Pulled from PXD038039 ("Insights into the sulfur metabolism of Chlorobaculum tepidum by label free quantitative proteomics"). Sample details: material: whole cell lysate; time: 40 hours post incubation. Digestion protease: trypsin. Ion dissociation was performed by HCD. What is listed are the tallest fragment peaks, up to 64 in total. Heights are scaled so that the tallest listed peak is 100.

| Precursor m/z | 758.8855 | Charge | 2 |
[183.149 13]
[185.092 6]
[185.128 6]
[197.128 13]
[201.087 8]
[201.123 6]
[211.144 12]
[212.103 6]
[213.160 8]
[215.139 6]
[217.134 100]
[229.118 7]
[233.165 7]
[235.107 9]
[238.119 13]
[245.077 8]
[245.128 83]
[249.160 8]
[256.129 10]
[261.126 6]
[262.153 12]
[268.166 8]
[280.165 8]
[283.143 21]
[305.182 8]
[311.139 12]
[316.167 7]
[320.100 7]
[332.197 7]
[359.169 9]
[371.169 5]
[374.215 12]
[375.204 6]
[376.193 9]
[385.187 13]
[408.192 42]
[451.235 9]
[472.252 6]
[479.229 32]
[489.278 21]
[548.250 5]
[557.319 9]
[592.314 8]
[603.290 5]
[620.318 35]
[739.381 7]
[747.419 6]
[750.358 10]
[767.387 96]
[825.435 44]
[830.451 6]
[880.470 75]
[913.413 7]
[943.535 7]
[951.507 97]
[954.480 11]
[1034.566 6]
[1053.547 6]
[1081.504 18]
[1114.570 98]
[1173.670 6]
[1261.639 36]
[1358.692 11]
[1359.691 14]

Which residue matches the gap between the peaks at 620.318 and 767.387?
The residue matching the gap of 147.069 is phenylalanine (F), residue mass 147.068.

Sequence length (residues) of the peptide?
13 amino acid residues.

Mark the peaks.
262.153 -> y2 | 376.193 -> y3 | 489.278 -> y4 | 620.318 -> y5 | 767.387 -> y6 | 880.470 -> y7 | 951.507 -> y8 | 1114.570 -> y9 | 1261.639 -> y10 | 1358.692 -> y11 | 256.129 -> b3 | 359.169 -> y3-NH3 | 472.252 -> y4-NH3 | 603.290 -> y5-NH3 | 238.119 -> b3-H2O | 385.187 -> b4-H2O | 548.250 -> b5-H2O | 185.128 -> int(AL) | 217.134 -> int(PF-CO) | 235.107 -> int(YA) | 245.128 -> int(PF) | 283.143 -> int(FY-CO) | 311.139 -> int(FY) | 316.167 -> int(APF) | 332.197 -> int(ALF) | 408.192 -> int(PFY) | 479.229 -> int(APFY) | 592.314 -> int(PFYAL) | 739.381 -> int(PFYALF) | 1359.691 -> y11 13C

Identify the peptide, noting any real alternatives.
SAPFYALFMLNSR
Confidence: 99%

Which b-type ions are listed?
b3.

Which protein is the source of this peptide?
Peptidyl-prolyl cis-trans isomerase SurA (surA, Q8KAA2), residues 379 to 391.

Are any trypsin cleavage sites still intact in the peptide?
There are none.